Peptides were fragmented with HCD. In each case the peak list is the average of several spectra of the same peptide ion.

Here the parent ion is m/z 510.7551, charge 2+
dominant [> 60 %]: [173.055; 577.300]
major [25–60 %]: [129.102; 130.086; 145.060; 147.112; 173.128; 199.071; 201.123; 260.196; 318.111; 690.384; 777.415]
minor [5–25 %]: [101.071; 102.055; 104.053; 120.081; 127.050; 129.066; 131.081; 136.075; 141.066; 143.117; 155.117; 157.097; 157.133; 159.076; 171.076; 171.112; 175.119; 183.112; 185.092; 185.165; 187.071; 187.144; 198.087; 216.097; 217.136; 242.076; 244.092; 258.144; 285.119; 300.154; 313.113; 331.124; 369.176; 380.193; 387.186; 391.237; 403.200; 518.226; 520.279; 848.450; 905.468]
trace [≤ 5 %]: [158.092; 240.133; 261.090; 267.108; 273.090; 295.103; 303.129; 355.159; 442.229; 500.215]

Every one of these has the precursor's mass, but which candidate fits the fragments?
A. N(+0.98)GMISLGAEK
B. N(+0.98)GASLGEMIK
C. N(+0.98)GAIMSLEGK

Which one? B, N(+0.98)GASLGEMIK.

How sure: 0.99
Peak annotations: int(GA-CO) = 101.071, E immonium = 102.055, M immonium = 104.053, int(GA) = 129.066, y1-H2O = 129.102, y1-NH3 = 130.086, int(AS-CO) = 131.081, int(AS-H2O) = 141.066, int(LG-CO) = 143.117, a2 = 145.060, y1 = 147.112, int(AS) = 159.076, int(LG) = 171.112, b2 = 173.055, int(SL-CO) = 173.128, int(SL-H2O) = 183.112, int(GE) = 187.071, int(SL) = 201.123, a3 = 216.097, int(SLG-H2O) = 240.133, b3 = 244.092, int(SLG) = 258.144, y2 = 260.196, int(EM) = 261.090, int(LGE) = 300.154, a4 = 303.129, b4-H2O = 313.113, int(GEM) = 318.111, b4 = 331.124, int(SLGE) = 387.186, y3 = 391.237, y4 = 520.279, y5 = 577.300, y6 = 690.384, y7 = 777.415, y8 = 848.450, y9 = 905.468